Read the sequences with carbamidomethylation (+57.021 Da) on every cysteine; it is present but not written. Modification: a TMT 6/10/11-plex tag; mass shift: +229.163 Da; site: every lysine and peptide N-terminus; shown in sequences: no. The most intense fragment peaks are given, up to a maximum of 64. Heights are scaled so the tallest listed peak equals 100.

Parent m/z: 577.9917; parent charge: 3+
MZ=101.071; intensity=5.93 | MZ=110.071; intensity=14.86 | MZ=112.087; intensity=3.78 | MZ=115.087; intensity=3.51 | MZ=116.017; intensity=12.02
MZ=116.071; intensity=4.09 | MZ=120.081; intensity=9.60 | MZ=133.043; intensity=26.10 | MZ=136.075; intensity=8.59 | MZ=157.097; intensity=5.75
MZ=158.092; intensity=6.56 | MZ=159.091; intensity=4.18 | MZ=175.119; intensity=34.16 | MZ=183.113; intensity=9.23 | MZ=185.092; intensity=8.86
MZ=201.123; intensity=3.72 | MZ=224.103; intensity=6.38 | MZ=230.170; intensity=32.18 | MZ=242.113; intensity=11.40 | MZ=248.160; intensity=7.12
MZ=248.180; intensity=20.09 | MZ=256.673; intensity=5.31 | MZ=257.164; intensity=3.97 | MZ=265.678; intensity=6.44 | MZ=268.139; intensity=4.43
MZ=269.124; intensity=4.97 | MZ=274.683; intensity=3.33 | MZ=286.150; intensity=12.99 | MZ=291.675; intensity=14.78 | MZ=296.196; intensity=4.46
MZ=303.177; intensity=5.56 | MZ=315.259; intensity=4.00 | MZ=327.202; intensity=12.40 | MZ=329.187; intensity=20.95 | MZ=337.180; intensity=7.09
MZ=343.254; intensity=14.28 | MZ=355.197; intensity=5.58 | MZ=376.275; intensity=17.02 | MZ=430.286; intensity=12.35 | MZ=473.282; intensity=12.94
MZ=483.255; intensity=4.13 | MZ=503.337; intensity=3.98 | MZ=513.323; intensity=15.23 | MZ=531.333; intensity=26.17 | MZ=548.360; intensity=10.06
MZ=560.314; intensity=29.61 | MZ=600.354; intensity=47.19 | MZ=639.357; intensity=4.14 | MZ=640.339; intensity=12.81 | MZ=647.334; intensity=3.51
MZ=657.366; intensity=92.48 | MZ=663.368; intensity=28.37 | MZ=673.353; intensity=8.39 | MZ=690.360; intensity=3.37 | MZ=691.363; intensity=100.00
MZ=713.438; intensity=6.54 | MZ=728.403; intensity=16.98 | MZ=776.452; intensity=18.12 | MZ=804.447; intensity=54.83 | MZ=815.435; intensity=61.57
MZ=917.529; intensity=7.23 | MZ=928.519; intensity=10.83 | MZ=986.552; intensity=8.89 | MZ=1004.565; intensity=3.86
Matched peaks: 175.119: y1 +R; 303.177: y2 +Q; 473.282: y4 +GI; 560.314: y5 +S; 657.366: y6 +P; 329.187: y6²⁺; 728.403: y7 +A; 815.435: y8 +S; 928.519: y9 +L; 343.254: b1 +L; 430.286: b2 +S; 531.333: b3 +T; 691.363: b4 +C; 804.447: b5 +L; 917.529: b6 +L; 1004.565: b7 +S; 158.092: y1-NH3; 286.150: y2-NH3; 639.357: y6-H2O; 640.339: y6-NH3; 513.323: b3-H2O; 673.353: b4-H2O; 986.552: b7-H2O; 315.259: a1; 503.337: a3; 663.368: a4; 776.452: a5; 157.097: int(PS-CO); 183.113: int(LS-H2O); 185.092: int(PS); 201.123: int(LS); 224.103: int(PSG-H2O); 242.113: int(PSG); 355.197: int(PSGI); 483.255: int(PSGIQ); 101.071: imm Q; 112.087: imm R-NH3; 133.043: imm C(cam); 230.170: tag ion
Top candidate: LSTCLLSAPSGIQR, 99%
Calculated mass: 1730.9552 Da
Matched intensity: 76%
Backbone bonds with an ion: 12 of 13
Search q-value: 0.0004
Protein match: Rho guanine nucleotide exchange factor 40 (Arhgef40, Q3UPH7)
Observed mass: 1730.953 Da
Residues the ladder does not order: G11-I12

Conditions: The sample was taken from Mus musculus. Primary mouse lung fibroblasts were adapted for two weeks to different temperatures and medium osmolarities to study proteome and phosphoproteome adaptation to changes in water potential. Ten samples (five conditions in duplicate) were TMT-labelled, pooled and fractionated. Sample conditions: material: primary lung fibroblasts; tmt channels: control, hypoosmotic, hyperosmotic, low temperature, high temperature (duplicates) mixed in one run. Enzyme used for proteolysis: trypsin. Measured on Q Exactive (HCD).